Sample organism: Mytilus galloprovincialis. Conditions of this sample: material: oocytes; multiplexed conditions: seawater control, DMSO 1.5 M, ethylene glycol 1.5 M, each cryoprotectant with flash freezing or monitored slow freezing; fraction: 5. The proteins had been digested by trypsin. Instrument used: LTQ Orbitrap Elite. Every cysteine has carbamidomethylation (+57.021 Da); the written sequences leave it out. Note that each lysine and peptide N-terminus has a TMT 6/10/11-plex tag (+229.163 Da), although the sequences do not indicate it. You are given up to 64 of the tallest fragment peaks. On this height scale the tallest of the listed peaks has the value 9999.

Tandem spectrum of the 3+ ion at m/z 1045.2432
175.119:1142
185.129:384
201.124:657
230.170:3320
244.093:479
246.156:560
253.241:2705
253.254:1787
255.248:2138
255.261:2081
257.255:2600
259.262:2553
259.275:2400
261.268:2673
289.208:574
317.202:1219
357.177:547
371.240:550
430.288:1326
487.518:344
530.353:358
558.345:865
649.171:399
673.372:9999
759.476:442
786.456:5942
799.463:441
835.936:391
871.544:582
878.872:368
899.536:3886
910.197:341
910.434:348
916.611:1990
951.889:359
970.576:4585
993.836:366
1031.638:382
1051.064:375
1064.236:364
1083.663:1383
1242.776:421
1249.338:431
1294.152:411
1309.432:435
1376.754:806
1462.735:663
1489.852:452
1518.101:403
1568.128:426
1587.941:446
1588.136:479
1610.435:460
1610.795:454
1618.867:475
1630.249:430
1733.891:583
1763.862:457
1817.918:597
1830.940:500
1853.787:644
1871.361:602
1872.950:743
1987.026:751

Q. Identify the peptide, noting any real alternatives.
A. SLQDIIAILGM[Oxidation]DELSEEDKLTVAR (confidence 99%)

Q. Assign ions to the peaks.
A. 175.119 is y1; 185.129 is int. IA; 201.124 is int. LS; 230.170 is cleaved tag; 244.093 is int. QD; 246.156 is y2; 289.208 is a1; 317.202 is b1; 357.177 is int. LQD; 430.288 is b2; 530.353 is a3; 558.345 is b3; 673.372 is b4; 786.456 is b5; 871.544 is a6; 899.536 is b6; 916.611 is y6; 970.576 is b7; 1031.638 is y7; 1083.663 is b8; 1376.754 is y10; 1489.852 is y11; 1618.867 is y12; 1733.891 is y13

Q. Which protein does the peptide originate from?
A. ATP synthase subunit beta (MGAL_10B034457, A0A8B6H7T7), residues 459 to 482 (shared; other genes: 1).